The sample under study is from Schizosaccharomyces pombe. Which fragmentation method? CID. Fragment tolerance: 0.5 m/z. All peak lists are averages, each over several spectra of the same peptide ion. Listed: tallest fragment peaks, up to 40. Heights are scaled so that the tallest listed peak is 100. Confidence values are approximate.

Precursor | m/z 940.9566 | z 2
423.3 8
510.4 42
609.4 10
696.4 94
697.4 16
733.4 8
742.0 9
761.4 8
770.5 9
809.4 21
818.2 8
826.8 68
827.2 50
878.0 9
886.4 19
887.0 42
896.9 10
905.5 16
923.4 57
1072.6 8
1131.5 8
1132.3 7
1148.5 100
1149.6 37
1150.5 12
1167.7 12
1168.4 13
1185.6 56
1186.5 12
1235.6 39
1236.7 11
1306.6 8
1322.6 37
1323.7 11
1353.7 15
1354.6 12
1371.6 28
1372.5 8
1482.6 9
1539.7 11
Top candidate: VEIGC[Carbamidomethyl]SSPQNISVSFEK
Confidence: 0.99
Chemical formula: C80H129N21O29S; Taxon: Schizosaccharomyces pombe; Order not fixed by the main ion series: V1-E2, P8-Q9, S12-V13, F15-K17
Fragment ions: 1148.5 -> y_10; 696.4 -> y_6; 826.8 -> y_15^2+; 923.4 -> y_8; 1185.6 -> b_11; 510.4 -> y_4; 1235.6 -> y_11; 1322.6 -> y_12; 1149.6 -> y_10 isotope; 1371.6 -> b_13; 809.4 -> y_7; 905.5 -> y_8-18; 697.4 -> y_6 isotope; 1353.7 -> b_13-18; 1168.4 -> b_11-17; 1186.5 -> b_11 isotope; 1539.7 -> y_14; 1323.7 -> y_12 isotope; 1236.7 -> y_11 isotope; 609.4 -> y_5 or y_11-18^2+; 1482.6 -> y_13; 770.5 -> y_14^2+; 742.0 -> y_13^2+; 1131.5 -> y_10-17; 761.4 -> y_14-18^2+; 423.3 -> y_3; 1372.5 -> b_13 isotope; 733.4 -> b_7; 1072.6 -> b_10; 1132.3 -> y_10-17 isotope